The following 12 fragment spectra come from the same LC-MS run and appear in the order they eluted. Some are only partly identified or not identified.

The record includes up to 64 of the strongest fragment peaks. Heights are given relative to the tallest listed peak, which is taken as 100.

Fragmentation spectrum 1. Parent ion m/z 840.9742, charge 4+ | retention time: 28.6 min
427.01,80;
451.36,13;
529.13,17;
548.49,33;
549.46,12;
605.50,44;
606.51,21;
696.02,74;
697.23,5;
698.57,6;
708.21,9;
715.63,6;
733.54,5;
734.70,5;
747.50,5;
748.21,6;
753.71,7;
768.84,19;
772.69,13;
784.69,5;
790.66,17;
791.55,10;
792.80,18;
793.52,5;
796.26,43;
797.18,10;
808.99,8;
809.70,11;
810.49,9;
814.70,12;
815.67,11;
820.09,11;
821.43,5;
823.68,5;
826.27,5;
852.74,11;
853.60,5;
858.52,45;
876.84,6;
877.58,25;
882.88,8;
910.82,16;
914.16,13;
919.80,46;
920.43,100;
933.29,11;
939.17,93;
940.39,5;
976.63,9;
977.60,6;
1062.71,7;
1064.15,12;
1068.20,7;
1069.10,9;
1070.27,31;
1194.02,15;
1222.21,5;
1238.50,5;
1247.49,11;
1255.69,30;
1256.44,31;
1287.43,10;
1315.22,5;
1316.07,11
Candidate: (tmtpro)-K(tmtpro)DPSK(tmtpro)N(deam)QGGGLSSSGAGEGQGPK(tmtpro) [likely]; (tmtpro)-K(tmtpro)DPSK(tmtpro)NQ(deam)GGGLSSSGAGEGQGPK(tmtpro) [unlikely]; (tmtpro)-K(tmtpro)DPSK(tmtpro)NQGGGLSSSGAGEGQGPK(tmtpro) via the M+1 peak [unlikely]
Observed mass: 3359.868 Da
Peak labels (first sequence): 451.36 (y1 +K(tmtpro)) | 548.49 (y2 +P) | 605.50 (y3 +G) | 733.54 (y4 +Q) | 790.66 (y5 +G) | 976.63 (y7 +GE) | 768.84 (y14^2) | 852.74 (b2 +(tmtpro)-K(tmtpro)D) | 427.01 (b2^2) | 792.80 (b6^2) | 715.63 (y4-18) | 919.80 (y6 or b20^3) | 549.46 (y2 isotope) | 606.51 (y3 isotope) | 791.55 (y5 isotope) | 853.60 (b2 isotope) | 977.60 (y7 isotope)

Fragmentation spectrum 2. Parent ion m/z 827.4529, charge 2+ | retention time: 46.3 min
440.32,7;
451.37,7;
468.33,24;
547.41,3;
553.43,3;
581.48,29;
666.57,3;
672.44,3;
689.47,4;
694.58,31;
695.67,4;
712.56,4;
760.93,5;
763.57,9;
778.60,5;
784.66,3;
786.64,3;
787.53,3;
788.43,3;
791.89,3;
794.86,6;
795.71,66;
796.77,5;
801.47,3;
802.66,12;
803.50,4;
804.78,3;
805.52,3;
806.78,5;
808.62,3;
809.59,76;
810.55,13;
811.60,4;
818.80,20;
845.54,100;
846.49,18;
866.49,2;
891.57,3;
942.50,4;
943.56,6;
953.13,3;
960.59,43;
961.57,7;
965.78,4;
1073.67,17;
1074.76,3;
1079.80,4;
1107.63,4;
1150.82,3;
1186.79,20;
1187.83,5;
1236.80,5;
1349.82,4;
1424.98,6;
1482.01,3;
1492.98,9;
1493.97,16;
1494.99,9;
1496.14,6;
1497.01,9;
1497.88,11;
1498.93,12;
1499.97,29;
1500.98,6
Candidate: (tmtpro)-YLIN(deam)GVNANNTR [confident]
Theoretical neutral mass: 1652.8807 Da
Matched intensity: 61%
Bonds covered: 8 of 11
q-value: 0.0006
Observed mass: 1652.891 Da
Residues whose order the peaks leave open: N9-R12
Peak labels: 689.47 (y6) | 845.54 (y8 +GV) | 960.59 (y9 +N(deam)) | 1073.67 (y10 +I) | 1186.79 (y11 +L) | 468.33 (b1 +(tmtpro)-Y) | 581.48 (b2 +L) | 694.58 (b3 +I) | 809.59 (b4 +N(deam)) | 866.49 (b5 +G) | 965.78 (b6 +V) | 1079.80 (b7 +N) | 1150.82 (b8 +A) | 672.44 (y6-17) | 942.50 (y9-18) | 943.56 (y9-17) | 440.32 (a1) | 553.43 (a2) | 666.57 (a3) | 1236.80 (a9) | 818.80 (prec-18^2) | 695.67 (b3 isotope) | 810.55 (b4 isotope) | 846.49 (y8 isotope) | 961.57 (y9 isotope) | 1074.76 (y10 isotope) | 1187.83 (y11 isotope)

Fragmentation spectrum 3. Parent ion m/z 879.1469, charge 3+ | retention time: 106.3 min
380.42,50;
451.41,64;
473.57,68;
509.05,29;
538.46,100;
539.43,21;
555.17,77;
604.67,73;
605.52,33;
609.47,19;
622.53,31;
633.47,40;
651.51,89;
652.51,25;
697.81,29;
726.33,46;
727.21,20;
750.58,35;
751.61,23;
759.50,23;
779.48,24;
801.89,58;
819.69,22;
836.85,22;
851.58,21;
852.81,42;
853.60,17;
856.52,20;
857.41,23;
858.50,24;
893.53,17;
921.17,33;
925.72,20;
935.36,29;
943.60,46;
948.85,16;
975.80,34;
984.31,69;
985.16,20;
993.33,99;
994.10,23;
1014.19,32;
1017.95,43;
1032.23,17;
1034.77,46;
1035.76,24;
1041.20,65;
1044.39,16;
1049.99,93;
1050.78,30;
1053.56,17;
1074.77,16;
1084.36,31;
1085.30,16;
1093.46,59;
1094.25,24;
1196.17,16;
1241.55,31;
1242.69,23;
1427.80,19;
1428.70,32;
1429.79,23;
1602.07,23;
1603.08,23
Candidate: NGETSLK(tmtpro)PEDFDFTVLSK(tmtpro) [probable]
Theoretical neutral mass: 2634.4038 Da
Matched intensity: 38%
Bonds covered: 9 of 17
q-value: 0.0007
Observed mass: 2634.419 Da
Residues whose order the peaks leave open: N1-E3, T4-L6, P8-D12
Peak labels: 451.41 (y1 +K(tmtpro)) | 538.46 (y2 +S) | 651.51 (y3 +L) | 750.58 (y4 +V) | 851.58 (y5 +T) | 801.89 (y11^2) | 1017.95 (y12^2 +K(tmtpro)) | 779.48 (y15^3 +TSL) | 1034.77 (b7) | 819.69 (b12^2) | 943.60 (b14^2 +FT) | 993.33 (b15^2 +V) | 1049.99 (b16^2 +L) | 1093.46 (b17^2 +S) | 539.43 (y2 isotope) | 652.51 (y3 isotope) | 1035.76 (b7 isotope)

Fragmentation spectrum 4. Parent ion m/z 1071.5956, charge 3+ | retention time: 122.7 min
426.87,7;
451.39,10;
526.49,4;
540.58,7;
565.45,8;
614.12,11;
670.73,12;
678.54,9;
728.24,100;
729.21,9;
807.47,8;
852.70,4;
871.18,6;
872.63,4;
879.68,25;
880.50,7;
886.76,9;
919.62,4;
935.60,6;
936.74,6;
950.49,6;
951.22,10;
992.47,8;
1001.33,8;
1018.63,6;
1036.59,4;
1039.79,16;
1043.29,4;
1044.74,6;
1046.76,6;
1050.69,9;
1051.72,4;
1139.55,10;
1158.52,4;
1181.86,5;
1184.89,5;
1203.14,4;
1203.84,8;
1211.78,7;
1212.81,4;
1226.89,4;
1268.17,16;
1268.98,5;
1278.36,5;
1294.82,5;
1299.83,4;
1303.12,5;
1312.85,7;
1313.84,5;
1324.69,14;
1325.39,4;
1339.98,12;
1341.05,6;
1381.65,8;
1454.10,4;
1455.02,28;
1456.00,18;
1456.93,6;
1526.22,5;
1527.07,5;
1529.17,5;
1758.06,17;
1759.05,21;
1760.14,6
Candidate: (tmtpro)-K(tmtpro)DNIFIDPGYQTFEQELNK(tmtpro) via the M+1 peak [likely]; (tmtpro)-K(tmtpro)DN(deam)IFIDPGYQTFEQELNK(tmtpro) [unlikely]
Either deamidation, or the instrument picked a heavier isotope.
Observed mass: 3211.765 Da (M+1 peak)
Peak labels (first sequence): 451.39 (y1 +K(tmtpro)) | 565.45 (y2 +N) | 678.54 (y3 +L) | 807.47 (y4 +E) | 935.60 (y5 +Q) | 1211.78 (y7 +FE) | 1312.85 (y8 +T) | 1758.06 (y12) | 879.68 (y12^2) | 852.70 (b2 +(tmtpro)-K(tmtpro)D) | 426.87 (b2^2) | 540.58 (b4^2 +NI) | 1226.89 (b5 +F) | 614.12 (b5^2) | 1339.98 (b6 +I) | 670.73 (b6^2) | 1455.02 (b7 +D) | 728.24 (b7^2) | 886.76 (b10^2 +PGY) | 1001.33 (b12^2 +QT) | 1139.55 (b14^2 +FE) | 1203.14 (b15^2 +Q) | 1324.69 (b17^2 +EL) | 1381.65 (b18^2 +N) | 1046.76 (y6-18) | 1294.82 (y8-18) | 1212.81 (y7 isotope) | 1313.84 (y8 isotope) | 1341.05 (b6 isotope) | 1456.00 (b7 isotope) | 1759.05 (y12 isotope)

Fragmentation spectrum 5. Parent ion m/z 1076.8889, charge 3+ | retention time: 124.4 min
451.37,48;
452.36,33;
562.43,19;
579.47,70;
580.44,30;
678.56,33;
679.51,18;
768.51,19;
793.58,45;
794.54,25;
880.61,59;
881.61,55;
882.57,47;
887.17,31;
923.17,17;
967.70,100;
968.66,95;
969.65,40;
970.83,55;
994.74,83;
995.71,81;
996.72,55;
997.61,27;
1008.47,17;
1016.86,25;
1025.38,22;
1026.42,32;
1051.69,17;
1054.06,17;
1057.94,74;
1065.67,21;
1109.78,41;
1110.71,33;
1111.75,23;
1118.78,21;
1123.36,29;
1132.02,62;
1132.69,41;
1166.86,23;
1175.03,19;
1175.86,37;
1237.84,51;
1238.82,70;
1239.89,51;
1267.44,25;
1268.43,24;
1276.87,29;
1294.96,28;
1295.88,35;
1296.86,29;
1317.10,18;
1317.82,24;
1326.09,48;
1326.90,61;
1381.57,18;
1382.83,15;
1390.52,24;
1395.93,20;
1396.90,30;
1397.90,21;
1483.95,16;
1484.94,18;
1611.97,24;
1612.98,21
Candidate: (tmtpro)-FTSQ(deam)LLDQGTSQC(cam)YDVLSSDVQK(tmtpro) [unlikely]; (tmtpro)-FTSQLLDQ(deam)GTSQC(cam)YDVLSSDVQK(tmtpro) [unlikely]; (tmtpro)-FTSQLLDQGTSQC(cam)YDVLSSDVQK(tmtpro) via the M+1 peak [unlikely]; (tmtpro)-FTSQLLDQGTSQ(deam)C(cam)YDVLSSDVQK(tmtpro) [unlikely]
Observed mass: 3227.645 Da
Peak labels (first sequence): 451.37 (y1 +K(tmtpro)) | 579.47 (y2 +Q) | 678.56 (y3 +V) | 793.58 (y4 +D) | 880.61 (y5 +S) | 1294.96 (y9) | 1238.82 (b8) | 1396.90 (b10 +GT) | 1483.95 (b11 +S) | 1611.97 (b12 +Q) | 1025.38 (b15^2 +C(cam)YD) | 1132.02 (b17^2 +VL) | 1175.03 (b18^2 +S) | 1326.09 (b21^2 +SDV) | 562.43 (y2-17) | 1016.86 (b15-18^2) | 1267.44 (b20-18^2) | 967.70 (y6 or y14^2) | 580.44 (y2 isotope) | 679.51 (y3 isotope) | 794.54 (y4 isotope) | 1239.89 (b8 isotope) | 1397.90 (b10 isotope) | 1484.94 (b11 isotope) | 1612.98 (b12 isotope)

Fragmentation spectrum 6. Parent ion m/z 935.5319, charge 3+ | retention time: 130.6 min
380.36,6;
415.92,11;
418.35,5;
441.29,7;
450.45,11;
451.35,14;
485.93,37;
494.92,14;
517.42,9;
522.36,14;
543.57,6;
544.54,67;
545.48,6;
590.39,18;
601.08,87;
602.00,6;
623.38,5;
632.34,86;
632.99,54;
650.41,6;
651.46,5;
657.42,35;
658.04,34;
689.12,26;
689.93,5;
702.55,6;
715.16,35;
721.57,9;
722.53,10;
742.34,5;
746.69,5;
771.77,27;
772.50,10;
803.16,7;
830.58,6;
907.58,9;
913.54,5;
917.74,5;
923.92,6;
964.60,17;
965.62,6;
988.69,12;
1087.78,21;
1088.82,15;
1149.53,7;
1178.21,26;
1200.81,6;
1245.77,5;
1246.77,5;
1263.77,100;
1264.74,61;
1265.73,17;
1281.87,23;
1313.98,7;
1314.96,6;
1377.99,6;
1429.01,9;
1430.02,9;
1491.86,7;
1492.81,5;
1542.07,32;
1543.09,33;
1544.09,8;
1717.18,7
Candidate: (tmtpro)-LVGQGASAVLLDLPN(deam)SGGEAQAK(tmtpro) [probable]
Theoretical neutral mass: 2803.5577 Da
Matched intensity: 72%
Bonds covered: 18 of 22
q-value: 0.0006
Observed mass: 2803.574 Da
Residues whose order the peaks leave open: G3-Q4, P14-S16, G18-E19
Peak labels: 451.35 (y1 +K(tmtpro)) | 522.36 (y2 +A) | 650.41 (y3 +Q) | 721.57 (y4 +A) | 907.58 (y6 +GE) | 964.60 (y7 +G) | 1263.77 (y10 +PN(deam)S) | 632.34 (y10^2) | 689.12 (y11^2 +L) | 1491.86 (y12 +D) | 746.69 (y12^2) | 803.16 (y13^2 +L) | 418.35 (b1 +(tmtpro)-L) | 517.42 (b2 +V) | 702.55 (b4 +GQ) | 380.36 (b5^2 +G) | 830.58 (b6 +A) | 415.92 (b6^2) | 917.74 (b7 +S) | 988.69 (b8 +A) | 494.92 (b8^2) | 1087.78 (b9 +V) | 544.54 (b9^2) | 1200.81 (b10 +L) | 601.08 (b10^2) | 1313.98 (b11 +L) | 657.42 (b11^2) | 1429.01 (b12 +D) | 715.16 (b12^2) | 1542.07 (b13 +L) | 771.77 (b13^2) | 1245.77 (y10-18) | 965.62 (y7 isotope) | 1088.82 (b9 isotope) | 1264.74 (y10 isotope) | 1314.96 (b11 isotope) | 1430.02 (b12 isotope) | 1492.81 (y12 isotope) | 1543.09 (b13 isotope)

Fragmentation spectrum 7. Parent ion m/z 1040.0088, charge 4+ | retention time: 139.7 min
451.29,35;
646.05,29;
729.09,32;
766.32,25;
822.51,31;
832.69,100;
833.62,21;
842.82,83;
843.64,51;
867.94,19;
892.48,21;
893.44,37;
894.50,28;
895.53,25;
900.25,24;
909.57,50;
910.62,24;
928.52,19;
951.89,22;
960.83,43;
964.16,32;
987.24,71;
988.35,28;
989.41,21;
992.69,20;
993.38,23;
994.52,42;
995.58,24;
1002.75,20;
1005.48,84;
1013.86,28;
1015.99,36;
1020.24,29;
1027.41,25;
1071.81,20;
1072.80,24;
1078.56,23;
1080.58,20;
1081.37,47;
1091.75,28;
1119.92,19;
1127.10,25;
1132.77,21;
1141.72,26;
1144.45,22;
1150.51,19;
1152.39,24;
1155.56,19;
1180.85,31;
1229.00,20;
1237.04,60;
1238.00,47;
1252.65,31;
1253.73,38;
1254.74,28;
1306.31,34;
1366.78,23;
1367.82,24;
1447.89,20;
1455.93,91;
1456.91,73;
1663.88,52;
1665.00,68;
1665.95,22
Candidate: (tmtpro)-IADAFSPASVDNQLNAQLAAGNPGYN(deam)PYVEC(cam)QDSVR [possible]; (tmtpro)-IADAFSPASVDNQLNAQLAAGNPGYNPYVEC(cam)Q(deam)DSVR [unlikely]; (tmtpro)-IADAFSPASVDNQLNAQLAAGN(deam)PGYNPYVEC(cam)QDSVR [unlikely]; (tmtpro)-IADAFSPASVDN(deam)QLNAQLAAGNPGYNPYVEC(cam)QDSVR [unlikely]
The site of the modification is ambiguous.
Observed mass: 4156.006 Da
Peak labels (first sequence): 893.44 (y7) | 992.69 (y8 +V) | 1155.56 (y9 +Y) | 1252.65 (y10 +P) | 1367.82 (y11 +N(deam)) | 900.25 (y15^2) | 928.52 (y16^2 +G) | 964.16 (y17^2 +A) | 1119.92 (y20^2 +QLA) | 1447.89 (y26^2) | 822.51 (b5) | 909.57 (b6 +S) | 1080.58 (b18^2) | 1237.04 (b22^2) | 1071.81 (b18-18^2) | 910.62 (b6 isotope)

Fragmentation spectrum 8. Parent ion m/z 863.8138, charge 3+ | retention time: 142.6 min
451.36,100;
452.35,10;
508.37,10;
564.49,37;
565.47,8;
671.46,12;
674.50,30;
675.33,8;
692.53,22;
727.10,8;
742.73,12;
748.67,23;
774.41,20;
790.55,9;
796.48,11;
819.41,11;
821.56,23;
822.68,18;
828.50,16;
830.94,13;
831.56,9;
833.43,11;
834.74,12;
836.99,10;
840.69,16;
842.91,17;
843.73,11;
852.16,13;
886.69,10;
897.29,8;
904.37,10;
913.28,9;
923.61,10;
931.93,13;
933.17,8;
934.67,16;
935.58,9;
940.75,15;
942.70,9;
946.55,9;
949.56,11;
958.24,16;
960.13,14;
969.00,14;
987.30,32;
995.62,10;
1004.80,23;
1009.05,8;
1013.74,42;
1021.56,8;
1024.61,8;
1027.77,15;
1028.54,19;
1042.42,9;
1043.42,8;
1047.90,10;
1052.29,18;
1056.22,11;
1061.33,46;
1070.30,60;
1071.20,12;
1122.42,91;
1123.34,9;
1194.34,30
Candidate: TTGSPENEILTVHYLLEQIK(tmtpro) [confident]
Theoretical neutral mass: 2588.4022 Da
Matched intensity: 49%
Bonds covered: 8 of 19
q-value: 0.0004
Observed mass: 2588.420 Da
Residues whose order the peaks leave open: G3-S4, P5-E6, N7-L15
Peak labels: 451.36 (y1 +K(tmtpro)) | 564.49 (y2 +I) | 692.53 (y3 +Q) | 821.56 (y4 +E) | 934.67 (y5 +L) | 1009.05 (y14^2) | 1122.42 (y16^2 +PE) | 1194.34 (y18^2 +GS) | 828.50 (b15^2) | 949.56 (b17^2 +LE) | 1013.74 (b18^2 +Q) | 1070.30 (b19^2 +I) | 1024.61 (b10-18) | 1061.33 (b19-18^2) | 674.50 (y3-18 or y8^2) | 452.35 (y1 isotope) | 565.47 (y2 isotope) | 935.58 (y5 isotope)

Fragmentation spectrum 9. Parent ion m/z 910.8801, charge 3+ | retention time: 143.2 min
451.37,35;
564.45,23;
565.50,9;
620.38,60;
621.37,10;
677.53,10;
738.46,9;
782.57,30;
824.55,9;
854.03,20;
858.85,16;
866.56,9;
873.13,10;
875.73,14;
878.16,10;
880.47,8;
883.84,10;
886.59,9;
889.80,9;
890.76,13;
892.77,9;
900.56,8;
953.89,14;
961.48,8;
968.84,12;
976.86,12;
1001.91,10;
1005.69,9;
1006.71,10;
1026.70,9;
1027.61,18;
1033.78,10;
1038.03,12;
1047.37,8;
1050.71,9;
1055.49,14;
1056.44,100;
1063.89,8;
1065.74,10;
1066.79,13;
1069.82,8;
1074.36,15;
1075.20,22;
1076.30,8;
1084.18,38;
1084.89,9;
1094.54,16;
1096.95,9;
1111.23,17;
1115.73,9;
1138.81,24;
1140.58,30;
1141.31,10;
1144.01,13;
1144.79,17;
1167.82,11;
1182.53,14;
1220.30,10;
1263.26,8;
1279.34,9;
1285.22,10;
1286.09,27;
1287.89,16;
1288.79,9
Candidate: (tmtpro)-SIDPGLK(tmtpro)EDTLQ(deam)FLIK(tmtpro) [probable]
Theoretical neutral mass: 2729.6037 Da
Matched intensity: 41%
Bonds covered: 8 of 15
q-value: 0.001
Observed mass: 2729.618 Da
Residues whose order the peaks leave open: S1-D3, P4-D9
Peak labels: 451.37 (y1 +K(tmtpro)) | 564.45 (y2 +I) | 677.53 (y3 +L) | 824.55 (y4 +F) | 1066.79 (y6 +LQ(deam)) | 1167.82 (y7 +T) | 1056.44 (y13^2) | 620.38 (b3 +(tmtpro)-SID) | 782.57 (b9^2) | 889.80 (b11^2 +TL) | 1027.61 (b13^2 +Q(deam)F) | 1084.18 (b14^2 +L) | 880.47 (b11-18^2) | 1075.20 (b14-18^2) | 565.50 (y2 isotope) | 621.37 (b3 isotope)

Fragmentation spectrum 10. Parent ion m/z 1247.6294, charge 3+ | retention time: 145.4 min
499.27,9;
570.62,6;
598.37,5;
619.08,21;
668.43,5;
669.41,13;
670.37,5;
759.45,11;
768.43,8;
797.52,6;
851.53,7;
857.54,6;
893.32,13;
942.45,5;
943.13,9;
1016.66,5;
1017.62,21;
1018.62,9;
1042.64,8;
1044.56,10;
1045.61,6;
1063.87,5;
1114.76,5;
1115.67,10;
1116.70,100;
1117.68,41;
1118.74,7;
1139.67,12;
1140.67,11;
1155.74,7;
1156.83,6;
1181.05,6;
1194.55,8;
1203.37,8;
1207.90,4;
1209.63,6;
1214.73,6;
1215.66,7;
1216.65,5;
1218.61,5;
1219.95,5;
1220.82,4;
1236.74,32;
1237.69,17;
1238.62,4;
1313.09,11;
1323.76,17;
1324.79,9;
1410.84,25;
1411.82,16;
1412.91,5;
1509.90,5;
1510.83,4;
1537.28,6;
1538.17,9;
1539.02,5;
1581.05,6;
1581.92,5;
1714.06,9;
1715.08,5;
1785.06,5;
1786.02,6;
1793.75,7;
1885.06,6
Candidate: (tmtpro)-SYIEGYVPSQADVAVFEAVSSPPPADLC(triox)HALR [unlikely]
Observed mass: 3739.866 Da
Peak labels: 1140.67 (y10) | 1237.69 (y11 +P) | 1313.09 (y25^2) | 1537.28 (y29^2) | 668.43 (b3 +(tmtpro)-SYI) | 797.52 (b4 +E) | 1017.62 (b6 +GY) | 1116.70 (b7 +V) | 1714.06 (b13) | 1785.06 (b14 +A) | 893.32 (b14^2) | 1410.84 (b10-18) | 1018.62 (b6 isotope) | 1117.68 (b7 isotope) | 1238.62 (y11 isotope) | 1715.08 (b13 isotope) | 1786.02 (b14 isotope)

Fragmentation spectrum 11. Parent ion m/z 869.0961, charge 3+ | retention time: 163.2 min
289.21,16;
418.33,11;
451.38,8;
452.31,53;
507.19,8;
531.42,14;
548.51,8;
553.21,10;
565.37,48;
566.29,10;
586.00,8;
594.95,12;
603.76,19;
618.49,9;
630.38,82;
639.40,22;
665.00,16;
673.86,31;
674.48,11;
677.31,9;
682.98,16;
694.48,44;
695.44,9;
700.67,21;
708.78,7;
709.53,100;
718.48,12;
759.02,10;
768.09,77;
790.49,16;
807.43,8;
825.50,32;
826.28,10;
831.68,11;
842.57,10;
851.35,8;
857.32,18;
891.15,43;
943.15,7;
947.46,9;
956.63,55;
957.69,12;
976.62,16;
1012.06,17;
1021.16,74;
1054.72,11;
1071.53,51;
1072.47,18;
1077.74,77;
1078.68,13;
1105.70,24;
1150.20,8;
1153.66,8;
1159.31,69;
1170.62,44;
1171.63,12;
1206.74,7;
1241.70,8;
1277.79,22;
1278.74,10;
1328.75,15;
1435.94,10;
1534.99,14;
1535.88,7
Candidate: (tmtpro)-LLSN(deam)GWETASAVDMMELYNR [probable]
Theoretical neutral mass: 2604.2525 Da
Matched intensity: 81%
Bonds covered: 16 of 19
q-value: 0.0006
Observed mass: 2604.266 Da
Residues whose order the peaks leave open: N4-G5, D13-M14, N19-R20
Peak labels: 289.21 (y2 +NR) | 452.31 (y3 +Y) | 565.37 (y4 +L) | 694.48 (y5 +E) | 825.50 (y6 +M) | 1071.53 (y8 +DM) | 1170.62 (y9 +V) | 586.00 (y9^2) | 1241.70 (y10 +A) | 1328.75 (y11 +S) | 665.00 (y11^2) | 700.67 (y12^2 +A) | 418.33 (b1 +(tmtpro)-L) | 531.42 (b2 +L) | 618.49 (b3 +S) | 790.49 (b5 +N(deam)G) | 976.62 (b6 +W) | 1105.70 (b7 +E) | 1206.74 (b8 +T) | 1277.79 (b9 +A) | 639.40 (b9^2) | 682.98 (b10^2 +S) | 1435.94 (b11 +A) | 718.48 (b11^2) | 1534.99 (b12 +V) | 768.09 (b12^2) | 891.15 (b14^2 +DM) | 1021.16 (b16^2 +ME) | 1077.74 (b17^2 +L) | 1159.31 (b18^2 +Y) | 548.51 (y4-17) | 1153.66 (y9-17) | 673.86 (b10-18^2) | 709.53 (b11-18^2) | 759.02 (b12-18^2) | 947.46 (b15-18^2) | 1012.06 (b16-18^2) | 1150.20 (b18-18^2) | 956.63 (y7 or b15^2) | 566.29 (y4 isotope) | 695.44 (y5 isotope) | 1072.47 (y8 isotope) | 1171.63 (y9 isotope) | 1278.74 (b9 isotope) | 1535.88 (b12 isotope)

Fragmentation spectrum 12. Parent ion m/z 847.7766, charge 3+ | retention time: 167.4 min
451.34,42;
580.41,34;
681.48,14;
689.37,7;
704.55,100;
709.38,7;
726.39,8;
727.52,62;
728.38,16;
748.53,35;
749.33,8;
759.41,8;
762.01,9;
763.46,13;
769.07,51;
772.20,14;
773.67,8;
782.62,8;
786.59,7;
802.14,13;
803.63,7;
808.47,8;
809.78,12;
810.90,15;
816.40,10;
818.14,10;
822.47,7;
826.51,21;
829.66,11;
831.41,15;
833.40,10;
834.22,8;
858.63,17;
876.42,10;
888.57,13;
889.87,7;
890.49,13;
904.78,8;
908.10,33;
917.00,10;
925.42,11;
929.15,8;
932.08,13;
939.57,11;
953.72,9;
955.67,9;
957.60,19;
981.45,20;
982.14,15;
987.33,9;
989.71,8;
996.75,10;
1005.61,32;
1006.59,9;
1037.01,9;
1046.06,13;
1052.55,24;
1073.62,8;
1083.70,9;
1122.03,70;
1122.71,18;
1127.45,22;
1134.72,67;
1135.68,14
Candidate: FEVQQMLEEPQWGLVFEK(tmtpro) [confident]
Theoretical neutral mass: 2540.2946 Da
Matched intensity: 56%
Bonds covered: 12 of 17
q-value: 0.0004
Observed mass: 2540.308 Da
Residues whose order the peaks leave open: F1-V3, P10-W12
Peak labels: 451.34 (y1 +K(tmtpro)) | 580.41 (y2 +E) | 727.52 (y3 +F) | 826.51 (y4 +V) | 939.57 (y5 +L) | 996.75 (y6 +G) | 704.55 (y9^2 +PQW) | 769.07 (y10^2 +E) | 955.67 (y13^2 +MLE) | 1083.70 (y15^2 +QQ) | 763.46 (b6) | 876.42 (b7 +L) | 1005.61 (b8 +E) | 1134.72 (b9 +E) | 773.67 (b12^2 +PQW) | 802.14 (b13^2 +G) | 858.63 (b14^2 +L) | 908.10 (b15^2 +V) | 981.45 (b16^2 +F) | 1046.06 (b17^2 +E) | 709.38 (y3-18) | 808.47 (y4-18) | 1037.01 (b17-18^2) | 728.38 (y3 isotope) | 1006.59 (b8 isotope) | 1135.68 (b9 isotope)

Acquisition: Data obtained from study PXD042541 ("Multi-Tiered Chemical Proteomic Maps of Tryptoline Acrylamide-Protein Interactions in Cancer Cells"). The sample under study is from Homo sapiens. The study maps protein targets of stereochemically defined, alkyne-tagged tryptoline acrylamide electrophiles (stereoprobes) in human cancer cells. It combines protein-directed and cysteine-directed activity-based protein profiling of compound-treated cells. Each run appears to combine several compound treatments in one multiplexed sample. Human cancer cells treated with alkynylated stereoprobes; labelled proteins enriched and analysed by multiplexed chemoproteomic LC-MS/MS on Orbitrap Fusion/Eclipse. Conditions of this sample: strain: Ramos; material: cells. Proteolysis was carried out with trypsin. Acquired with CID fragmentation. Low-resolution MS/MS; allow 0.5 m/z on fragment masses.